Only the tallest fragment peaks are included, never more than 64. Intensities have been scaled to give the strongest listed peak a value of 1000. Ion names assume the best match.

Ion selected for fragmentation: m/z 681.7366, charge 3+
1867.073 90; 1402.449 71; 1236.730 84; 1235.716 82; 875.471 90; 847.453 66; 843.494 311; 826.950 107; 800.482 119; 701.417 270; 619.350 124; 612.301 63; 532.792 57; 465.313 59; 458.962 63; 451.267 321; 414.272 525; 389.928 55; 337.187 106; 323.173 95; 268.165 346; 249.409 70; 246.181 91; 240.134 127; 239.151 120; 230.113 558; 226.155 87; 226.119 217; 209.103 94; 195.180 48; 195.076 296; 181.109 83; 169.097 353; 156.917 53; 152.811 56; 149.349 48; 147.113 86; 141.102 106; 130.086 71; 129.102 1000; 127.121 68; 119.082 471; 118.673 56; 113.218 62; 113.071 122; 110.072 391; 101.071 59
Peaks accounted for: 101.07 imm. Q, 129.10 y1-H2O, 130.09 y1-NH3, 147.11 y1, 230.11 b2, 240.13 internal APA, 246.18 y2, 268.17 internal PAV, 323.17 internal PPQ, 337.19 internal PAPA, 414.27 y4, 451.27 internal QKPP, 701.42 y7, 800.48 y8, 843.49 y17²⁺, 1235.72 y13, 1236.73 y13 13C
Proposed peptide: TQKPPQKPAPAVVSVTPAVK
Confidence: probable
Modified residues: none; Chemical formula: C93H159N25O26; Calculated monoisotopic mass: 2042.1888 Da; Cleavages seen: 8 of 19; Protein match: Integrator complex subunit 12 (INTS12, Q96CB8); Position in protein: 223-242; Species: Homo sapiens; Order taken from the database: T1-Q2, P4-K7, P8-V12, S14-T16, P17-A18

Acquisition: The sample originates from Homo sapiens. Sample conditions: strain: primary human umbilical vein endothelial cells (HUVEC); material: cells; extract: nuclear protein fraction; treatment: untreated control; method: Q Exactive, data-dependent label-free. The proteins underwent trypsin digestion. Fragmentation: HCD.